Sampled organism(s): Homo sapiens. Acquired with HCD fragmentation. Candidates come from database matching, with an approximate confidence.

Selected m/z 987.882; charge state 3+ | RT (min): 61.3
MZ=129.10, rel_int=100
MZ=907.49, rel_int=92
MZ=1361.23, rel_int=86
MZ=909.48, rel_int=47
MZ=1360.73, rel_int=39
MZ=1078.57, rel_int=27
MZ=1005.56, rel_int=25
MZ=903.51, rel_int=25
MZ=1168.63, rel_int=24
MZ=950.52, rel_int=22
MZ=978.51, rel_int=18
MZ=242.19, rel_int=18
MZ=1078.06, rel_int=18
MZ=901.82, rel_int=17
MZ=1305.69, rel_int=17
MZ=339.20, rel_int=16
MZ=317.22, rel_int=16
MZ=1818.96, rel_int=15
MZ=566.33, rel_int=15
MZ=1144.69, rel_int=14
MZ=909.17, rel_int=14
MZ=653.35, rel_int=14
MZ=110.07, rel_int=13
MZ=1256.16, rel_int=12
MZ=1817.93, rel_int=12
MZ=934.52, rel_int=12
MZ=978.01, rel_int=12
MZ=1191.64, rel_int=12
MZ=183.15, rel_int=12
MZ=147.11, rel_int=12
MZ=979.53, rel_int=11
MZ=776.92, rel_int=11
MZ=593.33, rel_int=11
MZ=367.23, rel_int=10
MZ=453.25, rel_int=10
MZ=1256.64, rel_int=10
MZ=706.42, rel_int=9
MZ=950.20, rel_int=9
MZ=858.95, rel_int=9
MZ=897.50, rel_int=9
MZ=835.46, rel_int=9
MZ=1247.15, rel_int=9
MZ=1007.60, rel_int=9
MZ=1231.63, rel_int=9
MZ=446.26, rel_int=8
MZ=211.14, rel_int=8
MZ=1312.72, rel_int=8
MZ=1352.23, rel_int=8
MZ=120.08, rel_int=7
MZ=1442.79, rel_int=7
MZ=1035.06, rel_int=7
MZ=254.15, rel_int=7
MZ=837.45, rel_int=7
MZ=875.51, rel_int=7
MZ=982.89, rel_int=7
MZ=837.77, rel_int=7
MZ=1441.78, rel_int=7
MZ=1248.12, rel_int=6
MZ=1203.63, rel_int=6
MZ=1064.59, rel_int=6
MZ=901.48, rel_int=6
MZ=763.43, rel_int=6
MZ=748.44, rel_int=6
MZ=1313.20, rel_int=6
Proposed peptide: IKPLQNLSLHPGSSALHYAVELFEGLK 99%
Mods: none | Chemical formula: C137H217N35O38 | Monoisotopic mass: 2960.6124 Da | Explained intensity: 71% | Bond coverage: 15 of 26 | Precursor neutral mass: 2960.624 Da
Assigned peaks: 110.07 [H immonium] | 120.08 [F immonium] | 129.10 [y1-H2O] | 147.11 [y1] | 242.19 [b2] | 317.22 [y3] | 339.20 [b6-NH3++] | 446.26 [y4] | 453.25 [internal-PLQN] | 566.33 [internal-PLQNL] | 593.33 [y5] | 653.35 [y11++] | 706.42 [y6] | 763.43 [b15-H2O++] | 835.46 [y7] | 897.50 [b17++] | 907.49 [y25+++] | 909.48 [y17++] | 934.52 [y8] | 978.01 [y18++] | 978.51 [y18++ isotope] | 1005.56 [y9] | 1078.06 [y20++] | 1078.57 [y20++ isotope] | 1144.69 [b10] | 1168.63 [y10] | 1191.64 [y22++] | 1247.15 [y23-NH3++] | 1305.69 [y11] | 1352.23 [y25-NH3++] | 1360.73 [y25++] | 1361.23 [y25++ isotope] | 1817.93 [y17]